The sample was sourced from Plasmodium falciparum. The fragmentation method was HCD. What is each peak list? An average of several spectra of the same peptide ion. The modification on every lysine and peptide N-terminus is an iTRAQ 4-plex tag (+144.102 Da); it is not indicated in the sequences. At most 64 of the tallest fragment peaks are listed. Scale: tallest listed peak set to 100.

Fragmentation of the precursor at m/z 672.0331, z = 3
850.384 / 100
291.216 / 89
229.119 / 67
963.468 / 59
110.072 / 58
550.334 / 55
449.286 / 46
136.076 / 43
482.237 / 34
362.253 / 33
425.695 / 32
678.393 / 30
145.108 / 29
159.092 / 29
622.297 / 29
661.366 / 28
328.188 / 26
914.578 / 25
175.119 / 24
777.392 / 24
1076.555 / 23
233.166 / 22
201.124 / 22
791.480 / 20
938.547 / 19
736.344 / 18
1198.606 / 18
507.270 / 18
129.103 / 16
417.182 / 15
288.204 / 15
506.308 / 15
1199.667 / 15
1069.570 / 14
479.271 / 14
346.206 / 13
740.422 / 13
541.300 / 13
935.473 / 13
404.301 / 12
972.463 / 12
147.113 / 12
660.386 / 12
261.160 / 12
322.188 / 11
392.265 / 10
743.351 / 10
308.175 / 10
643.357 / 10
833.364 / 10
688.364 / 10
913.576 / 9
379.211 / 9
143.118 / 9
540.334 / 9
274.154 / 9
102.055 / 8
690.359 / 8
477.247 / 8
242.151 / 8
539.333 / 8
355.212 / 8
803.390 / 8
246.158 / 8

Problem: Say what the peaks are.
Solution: [(850.38, "b6"), (291.22, "y1"), (963.47, "b7"), (550.33, "y4"), (449.29, "y3"), (136.08, "imm Y"), (362.25, "y2"), (678.39, "y5"), (145.11, "tag ion"), (622.30, "b4"), (661.37, "y5-NH3"), (1076.56, "b8"), (233.17, "int(LF-CO)"), (791.48, "y6"), (938.55, "y7"), (736.34, "b5"), (507.27, "b3"), (479.27, "a3"), (935.47, "a7"), (660.39, "y5-H2O"), (261.16, "int(LF)"), (308.18, "b1"), (833.36, "b6-NH3"), (379.21, "b2"), (242.15, "int(IQ)")]

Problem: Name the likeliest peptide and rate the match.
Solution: YAQDNNLLFIQTSAK
Match probability: 0.99
Other candidates: none found

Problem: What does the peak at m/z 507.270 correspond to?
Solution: Ion b3 is the peak at m/z 507.270: the first 3 residues (YAQ), charge 1+.

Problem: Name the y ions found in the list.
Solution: y1, y2, y3, y4, y5, y6 and y7.

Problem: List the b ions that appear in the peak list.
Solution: b1, b2, b3, b4, b5, b6, b7 and b8.